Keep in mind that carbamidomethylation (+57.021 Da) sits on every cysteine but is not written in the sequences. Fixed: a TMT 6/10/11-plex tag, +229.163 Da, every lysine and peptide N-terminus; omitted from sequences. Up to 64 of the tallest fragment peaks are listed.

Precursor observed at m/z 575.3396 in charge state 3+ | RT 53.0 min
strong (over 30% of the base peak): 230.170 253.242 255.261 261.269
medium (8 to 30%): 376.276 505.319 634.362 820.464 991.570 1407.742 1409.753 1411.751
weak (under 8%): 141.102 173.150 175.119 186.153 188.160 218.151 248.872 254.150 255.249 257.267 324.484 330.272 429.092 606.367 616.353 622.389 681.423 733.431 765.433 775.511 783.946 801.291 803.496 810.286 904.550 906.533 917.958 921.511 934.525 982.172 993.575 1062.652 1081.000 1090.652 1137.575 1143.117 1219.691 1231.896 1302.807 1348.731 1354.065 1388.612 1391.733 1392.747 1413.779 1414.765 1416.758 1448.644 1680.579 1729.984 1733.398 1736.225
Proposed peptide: KSETSVEEK (confidence 99%)
Modified residues: only the fixed ones
Elemental formula: C66[13C]12H133N14[15N]3O25
Backbone bonds with an ion: 7 of 8
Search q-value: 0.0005
Residues whose order the peaks leave open: S2-E3
What each peak is:
mz,ion
230.17,whole tag
376.28,y1
505.32,y2
616.35,y3-H2O
634.36,y3
733.43,y4
775.51,a3
803.50,b3
820.46,y5
904.55,b4
921.51,y6
1062.65,a6
1090.65,b6
1137.58,y8
1219.69,b7
1348.73,b8

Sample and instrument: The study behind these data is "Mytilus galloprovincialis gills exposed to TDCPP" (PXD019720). organism=Mytilus galloprovincialis. Experimental condition: run type: fraction series; material: gills; mixed conditions: control, solvent control (acetone) and TDCPP 10 µg/L at 7 and 28 days; extract: high pH reversed-phase peptide fraction; fraction: fraction 3. Proteins were cut into peptides with trypsin. MS instrument: LTQ Orbitrap Elite.